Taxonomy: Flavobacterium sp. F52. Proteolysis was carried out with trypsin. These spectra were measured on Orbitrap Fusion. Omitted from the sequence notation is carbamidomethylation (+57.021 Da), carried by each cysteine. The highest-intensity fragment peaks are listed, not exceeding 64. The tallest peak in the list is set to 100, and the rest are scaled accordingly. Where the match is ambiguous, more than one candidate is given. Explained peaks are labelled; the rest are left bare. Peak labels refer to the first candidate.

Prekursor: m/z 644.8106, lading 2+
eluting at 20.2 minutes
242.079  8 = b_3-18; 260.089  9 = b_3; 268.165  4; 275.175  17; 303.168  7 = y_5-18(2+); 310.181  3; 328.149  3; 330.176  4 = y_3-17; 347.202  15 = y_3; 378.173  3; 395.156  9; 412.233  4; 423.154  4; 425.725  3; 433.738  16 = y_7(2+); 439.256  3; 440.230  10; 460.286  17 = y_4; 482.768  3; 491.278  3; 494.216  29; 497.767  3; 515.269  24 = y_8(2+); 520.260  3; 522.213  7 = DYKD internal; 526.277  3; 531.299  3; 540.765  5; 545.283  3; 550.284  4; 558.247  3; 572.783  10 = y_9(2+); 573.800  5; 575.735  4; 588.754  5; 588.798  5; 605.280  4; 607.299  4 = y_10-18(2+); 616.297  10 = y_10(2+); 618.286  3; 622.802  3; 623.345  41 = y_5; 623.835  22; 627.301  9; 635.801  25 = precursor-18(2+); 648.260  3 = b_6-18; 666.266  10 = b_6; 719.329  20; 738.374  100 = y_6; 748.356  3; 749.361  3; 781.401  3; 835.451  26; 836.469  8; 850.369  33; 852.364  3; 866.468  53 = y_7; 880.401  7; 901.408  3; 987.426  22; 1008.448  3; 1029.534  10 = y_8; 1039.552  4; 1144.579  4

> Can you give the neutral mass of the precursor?
By the relation M = (m/z − 1.00728) × 2, M is 1287.607 Da.

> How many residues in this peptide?
Number of residues: 11.

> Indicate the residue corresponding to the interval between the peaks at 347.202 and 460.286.
gap=113.084; residue=leucine or isoleucine (L/I); residue mass=113.084

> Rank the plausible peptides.
1. GSDYKDYITAR, firm, 99%

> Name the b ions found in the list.
b3 and b6.

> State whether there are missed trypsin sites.
n = 1; after K5.